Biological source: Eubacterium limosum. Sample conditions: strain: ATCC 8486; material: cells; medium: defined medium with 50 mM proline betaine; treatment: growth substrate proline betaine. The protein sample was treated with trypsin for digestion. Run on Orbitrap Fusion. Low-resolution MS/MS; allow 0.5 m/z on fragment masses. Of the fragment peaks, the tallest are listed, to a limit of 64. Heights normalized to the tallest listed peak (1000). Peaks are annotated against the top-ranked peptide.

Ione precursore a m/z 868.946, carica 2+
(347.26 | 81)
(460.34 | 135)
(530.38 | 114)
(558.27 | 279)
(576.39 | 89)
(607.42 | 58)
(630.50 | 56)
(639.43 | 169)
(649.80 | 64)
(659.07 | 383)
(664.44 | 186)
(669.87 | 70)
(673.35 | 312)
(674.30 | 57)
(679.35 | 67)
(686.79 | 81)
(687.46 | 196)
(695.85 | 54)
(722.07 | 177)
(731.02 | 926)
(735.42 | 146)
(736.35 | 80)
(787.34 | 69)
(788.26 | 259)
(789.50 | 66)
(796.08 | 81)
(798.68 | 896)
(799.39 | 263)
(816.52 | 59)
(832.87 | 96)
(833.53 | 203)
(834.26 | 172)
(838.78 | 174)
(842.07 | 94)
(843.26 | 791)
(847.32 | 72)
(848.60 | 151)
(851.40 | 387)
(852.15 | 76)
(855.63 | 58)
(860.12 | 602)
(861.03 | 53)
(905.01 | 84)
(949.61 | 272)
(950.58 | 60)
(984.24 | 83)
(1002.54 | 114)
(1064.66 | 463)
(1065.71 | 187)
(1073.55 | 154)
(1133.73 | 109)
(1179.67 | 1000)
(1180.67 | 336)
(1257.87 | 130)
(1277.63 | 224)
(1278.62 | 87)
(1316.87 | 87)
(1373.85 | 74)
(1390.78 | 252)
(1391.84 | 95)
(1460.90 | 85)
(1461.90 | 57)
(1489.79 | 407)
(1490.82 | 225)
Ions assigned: 347.26 (y3), 460.34 (y4), 530.38 (a5), 558.27 (b5), 607.42 (y5), 639.43 (b12++), 649.80 (y12-H2O++), 659.07 (y12++), 664.44 (y6), 673.35 (b6), 674.30 (b6 M+1), 695.85 (b13++), 722.07 (y14-H2O++), 731.02 (y14++), 735.42 (y7), 736.35 (y7 M+1), 788.26 (b7), 796.08 (b15++), 848.60 (y8), 860.12 (precursor-H2O++), 949.61 (y9), 950.58 (y9 M+1), 1002.54 (b9), 1064.66 (y10), 1065.71 (y10 M+1), 1073.55 (b10), 1179.67 (y11), 1180.67 (y11 M+1), 1277.63 (b12), 1278.62 (b12 M+1), 1316.87 (y12), 1373.85 (y13), 1390.78 (b13), 1391.84 (b13 M+1), 1460.90 (y14), 1461.90 (y14 M+1), 1489.79 (b14), 1490.82 (b14 M+1)
Peptide: YLSGHN(+0.98)DTLAGFLVTK, confident
Modified residues: deamidation on N6
Elemental formula: C79H121N19O25
Bonds covered: 14 of 15
Neutral mass: 1735.877 Da
Order not fixed by the main ion series: Y1-L2